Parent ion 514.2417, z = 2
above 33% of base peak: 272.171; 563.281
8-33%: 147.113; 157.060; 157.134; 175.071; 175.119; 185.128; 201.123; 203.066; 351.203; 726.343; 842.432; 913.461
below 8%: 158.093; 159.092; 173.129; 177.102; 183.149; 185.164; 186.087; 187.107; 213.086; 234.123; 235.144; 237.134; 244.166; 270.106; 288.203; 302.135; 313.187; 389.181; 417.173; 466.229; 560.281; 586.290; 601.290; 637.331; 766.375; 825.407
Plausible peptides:
- SDVYPDGFK [0.99]
Monoisotopic mass: 1026.4658 Da
Mass error: +2.9 ppm
Explained intensity: 34%
Species: Homo sapiens
Precursor neutral mass: 1026.469 Da
What each peak is: 147.113 y1+, 351.203 y3+, 466.229 y4+, 563.281 y5+, 726.343 y6+, 825.407 y7+, 203.066 b2+, 302.135 b3+, 175.071 a2+, 270.106 int. PDG, 417.173 int. PDGF

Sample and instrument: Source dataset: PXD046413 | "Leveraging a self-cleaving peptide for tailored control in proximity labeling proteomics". Species: Homo sapiens. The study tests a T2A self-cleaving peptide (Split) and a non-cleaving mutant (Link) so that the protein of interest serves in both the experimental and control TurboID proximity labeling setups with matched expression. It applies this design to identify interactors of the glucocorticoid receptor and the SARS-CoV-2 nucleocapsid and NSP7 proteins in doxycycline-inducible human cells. Recorded for this sample: material: cells; extract: streptavidin pull-down of biotinylated proteins. The peptides result from digestion with trypsin. Tandem mass spectra were obtained on Q Exactive HF. Processing: isotope clusters collapsed and converted to charge 1; other peaks left as measured.